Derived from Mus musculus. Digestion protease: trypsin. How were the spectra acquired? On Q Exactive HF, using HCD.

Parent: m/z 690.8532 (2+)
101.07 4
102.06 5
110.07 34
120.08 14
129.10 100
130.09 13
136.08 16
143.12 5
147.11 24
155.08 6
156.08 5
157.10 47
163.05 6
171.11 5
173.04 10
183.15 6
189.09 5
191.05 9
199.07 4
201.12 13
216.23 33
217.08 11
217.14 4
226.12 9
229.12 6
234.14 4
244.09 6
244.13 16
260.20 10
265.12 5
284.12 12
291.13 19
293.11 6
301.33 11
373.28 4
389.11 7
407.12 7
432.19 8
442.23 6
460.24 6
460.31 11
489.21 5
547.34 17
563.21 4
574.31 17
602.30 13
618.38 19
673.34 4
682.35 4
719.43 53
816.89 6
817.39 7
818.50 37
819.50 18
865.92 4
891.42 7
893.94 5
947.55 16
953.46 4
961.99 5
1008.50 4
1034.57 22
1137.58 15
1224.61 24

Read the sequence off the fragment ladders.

With a charge of 2+, the precursor at m/z 690.8532 amounts to 1379.692 Da as a neutral molecule.

y ions: C-terminus first, starting mass water plus a proton (19.018):
y1 147.11: +128.09 = K
y2 260.20: +113.09 = L/I
y3 373.28: +113.08 = L/I
y4 460.31: +87.03 = S
y5 547.34: +87.03 = S
y6 618.38: +71.04 = A
y7 719.43: +101.05 = T
y8 818.50: +99.07 = V
y9 947.55: +129.05 = E
y10 1034.57: +87.02 = S
y11 1137.58: +103.01 = C
y12 1224.61: +87.03 = S
Mass difference, last y ion to MH+: 156.09 = maybe R, or G + V; order not shown

Take a proton (1.007) as the start and read the b series from the N-terminus:
b? 157.10: +156.09 = maybe R, or G + V; order not shown
b? 244.13: +87.03 = S
b? 563.21: +319.08 = an unread stretch

What the steps support is (156.09 Da)SCSEVTASSLLK; they leave the rest open. I and L are not distinguished.

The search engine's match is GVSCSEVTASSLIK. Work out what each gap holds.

156.09 Da is GV, whose residues add up to 156.090.
The peptide's calculated mass is 1379.697 Da.

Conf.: 99%
Peak annotations:
102.06	immonium E
129.10	a2+
130.09	y1-NH3+
147.11	y1+
157.10	b2+
163.05	int. SC-CO
173.04	int. SC-H2O
189.09	int. SE-CO
191.05	int. SC
199.07	int. SE-H2O
201.12	int. VT
217.08	int. SE
226.12	b3-H2O+
229.12	int. EV
244.13	b3+
260.20	y2+
373.28	y3+
407.12	int. SCSE
460.31	y4+
547.34	y5+
563.21	b6+
618.38	y6+
682.35	p-NH3++
719.43	y7+
818.50	y8+
947.55	y9+
1034.57	y10+
1137.58	y11+
1224.61	y12+